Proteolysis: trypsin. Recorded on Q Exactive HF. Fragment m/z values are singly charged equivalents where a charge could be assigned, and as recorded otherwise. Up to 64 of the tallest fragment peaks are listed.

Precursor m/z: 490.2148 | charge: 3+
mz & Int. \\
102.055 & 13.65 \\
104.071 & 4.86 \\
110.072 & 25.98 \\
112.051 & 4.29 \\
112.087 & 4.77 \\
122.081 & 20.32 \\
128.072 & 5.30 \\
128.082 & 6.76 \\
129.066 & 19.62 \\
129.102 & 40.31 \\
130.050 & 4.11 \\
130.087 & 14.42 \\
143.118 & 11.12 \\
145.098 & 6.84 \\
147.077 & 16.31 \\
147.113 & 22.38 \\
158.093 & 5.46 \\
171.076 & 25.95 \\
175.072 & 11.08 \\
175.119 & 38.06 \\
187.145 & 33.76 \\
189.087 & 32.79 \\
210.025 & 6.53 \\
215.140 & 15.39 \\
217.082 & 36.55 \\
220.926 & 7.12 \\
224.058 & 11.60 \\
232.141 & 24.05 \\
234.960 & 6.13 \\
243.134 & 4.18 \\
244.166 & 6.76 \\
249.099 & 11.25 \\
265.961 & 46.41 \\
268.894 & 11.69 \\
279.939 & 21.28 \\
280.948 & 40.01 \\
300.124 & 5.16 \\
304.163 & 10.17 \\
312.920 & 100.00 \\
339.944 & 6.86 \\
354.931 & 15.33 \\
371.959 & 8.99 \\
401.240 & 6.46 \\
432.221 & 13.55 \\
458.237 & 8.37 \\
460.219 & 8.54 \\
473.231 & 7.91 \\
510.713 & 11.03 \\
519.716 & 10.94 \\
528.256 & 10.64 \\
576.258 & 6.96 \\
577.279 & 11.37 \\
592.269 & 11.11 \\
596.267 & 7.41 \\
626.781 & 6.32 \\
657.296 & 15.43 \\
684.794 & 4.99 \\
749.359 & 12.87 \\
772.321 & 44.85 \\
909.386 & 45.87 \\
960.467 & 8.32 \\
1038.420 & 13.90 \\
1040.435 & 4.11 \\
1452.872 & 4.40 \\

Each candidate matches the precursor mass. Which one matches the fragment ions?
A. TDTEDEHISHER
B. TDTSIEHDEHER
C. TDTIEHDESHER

The answer is TDTIEHDESHER, option C. Series b and y, matched ions: 6 for A, 5 for B and 11 for C.

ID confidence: confident, 99%
Labelled peaks: 102.055 immonium E; 110.072 immonium H; 112.087 immonium R-NH3; 158.093 y1-NH3; 175.119 y1; 189.087 a2; 217.082 b2; 300.124 b3-H2O; 304.163 y2; 510.713 y8-H2O(2+); 519.716 y8(2+); 528.256 y4; 576.258 y9(2+); 626.781 y10(2+); 657.296 y5; 772.321 y6; 909.386 y7; 1038.420 y8